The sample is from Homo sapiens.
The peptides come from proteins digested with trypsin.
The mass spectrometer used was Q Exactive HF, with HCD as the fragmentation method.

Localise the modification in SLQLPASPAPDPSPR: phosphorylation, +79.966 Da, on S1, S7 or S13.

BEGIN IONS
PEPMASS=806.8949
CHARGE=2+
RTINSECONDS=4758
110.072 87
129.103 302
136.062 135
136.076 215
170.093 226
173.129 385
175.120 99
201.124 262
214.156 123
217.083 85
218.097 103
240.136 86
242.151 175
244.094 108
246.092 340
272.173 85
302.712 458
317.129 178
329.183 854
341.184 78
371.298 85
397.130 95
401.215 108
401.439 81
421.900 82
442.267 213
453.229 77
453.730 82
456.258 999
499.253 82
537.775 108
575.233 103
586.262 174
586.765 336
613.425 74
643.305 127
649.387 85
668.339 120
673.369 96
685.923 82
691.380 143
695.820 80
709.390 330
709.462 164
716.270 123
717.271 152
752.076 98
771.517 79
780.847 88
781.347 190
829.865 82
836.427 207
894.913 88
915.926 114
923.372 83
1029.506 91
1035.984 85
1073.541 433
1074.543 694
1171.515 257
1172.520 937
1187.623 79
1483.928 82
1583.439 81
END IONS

The modification sits at S7, so the peptide is SLQLPAS(+79.97)PAPDPSPR. Take b2 at 201.124, b3 at 329.183 and y11 at 1171.515: this evidence fits S7 and not S1. Ion(s) y4 at 456.258, y6 at 668.339 and y8 at 836.427: match for S7, no match for S13.

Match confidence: 0.99
Peaks accounted for:
175.120 → y1
272.173 → y2
456.258 → y4
668.339 → y6
836.427 → y8
1171.515 → y11
586.262 → y11^2
201.124 → b2
329.183 → b3
442.267 → b4
453.229 → y9-H3PO4^2
1073.541 → y11-H3PO4
173.129 → a2
453.730 → y9-H3PO4^2+i